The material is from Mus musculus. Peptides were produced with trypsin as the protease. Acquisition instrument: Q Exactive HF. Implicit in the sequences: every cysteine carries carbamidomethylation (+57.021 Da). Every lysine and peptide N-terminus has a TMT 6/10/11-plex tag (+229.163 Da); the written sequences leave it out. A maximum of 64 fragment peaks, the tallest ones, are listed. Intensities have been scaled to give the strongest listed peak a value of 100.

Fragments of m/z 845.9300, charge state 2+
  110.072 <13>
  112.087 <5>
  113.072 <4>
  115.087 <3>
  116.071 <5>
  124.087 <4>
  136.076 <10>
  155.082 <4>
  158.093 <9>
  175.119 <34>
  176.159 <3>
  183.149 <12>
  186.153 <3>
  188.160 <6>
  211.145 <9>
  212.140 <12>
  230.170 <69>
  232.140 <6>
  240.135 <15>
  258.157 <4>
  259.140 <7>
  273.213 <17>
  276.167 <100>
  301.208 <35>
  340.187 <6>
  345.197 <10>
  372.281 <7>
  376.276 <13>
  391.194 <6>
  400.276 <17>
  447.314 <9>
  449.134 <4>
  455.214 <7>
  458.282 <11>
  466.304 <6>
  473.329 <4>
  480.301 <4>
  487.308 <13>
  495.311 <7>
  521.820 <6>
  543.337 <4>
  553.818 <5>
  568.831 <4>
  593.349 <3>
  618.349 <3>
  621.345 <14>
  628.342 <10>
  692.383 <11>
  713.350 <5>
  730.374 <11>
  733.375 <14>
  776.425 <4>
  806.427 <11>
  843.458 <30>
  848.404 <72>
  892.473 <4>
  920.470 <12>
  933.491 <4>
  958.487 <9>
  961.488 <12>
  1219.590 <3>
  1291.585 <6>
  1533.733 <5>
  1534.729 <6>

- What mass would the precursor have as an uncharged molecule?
  That works out to 1689.845 Da: (m/z − 1.00728) × 2.

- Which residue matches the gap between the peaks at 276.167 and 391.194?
  Peak-to-peak difference 115.027; matches aspartate (D), residue mass 115.027.

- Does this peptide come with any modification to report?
  No, none.

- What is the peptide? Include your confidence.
  AVSMDDIPIEDTR (0.99)

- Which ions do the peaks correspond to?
  112.09 → Imm-R-NH3
158.09 → y1-NH3
175.12 → y1
183.15 → internal IP-CO
211.15 → internal IP
230.17 → cleaved tag
258.16 → y2-H2O
259.14 → y2-NH3
273.21 → a1
276.17 → y2
301.21 → b1
340.19 → internal PIE
372.28 → a2
391.19 → y3
400.28 → b2
449.13 → internal SMDD
455.21 → internal PIED
487.31 → b3
618.35 → b4
713.35 → y6-NH3
730.37 → y6
733.38 → b5
843.46 → y7
848.40 → b6
933.49 → a7
958.49 → y8
961.49 → b7
1291.59 → y11

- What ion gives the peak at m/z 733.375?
  That peak, m/z 733.375, is b5: the first 5 residues (AVSMD), charge 1+.

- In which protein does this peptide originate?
  CapZ-interacting protein (Rcsd1, Q3UZA1), residues 399 to 411.

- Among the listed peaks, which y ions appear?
  y1, y2, y3, y6, y7, y8 and y11.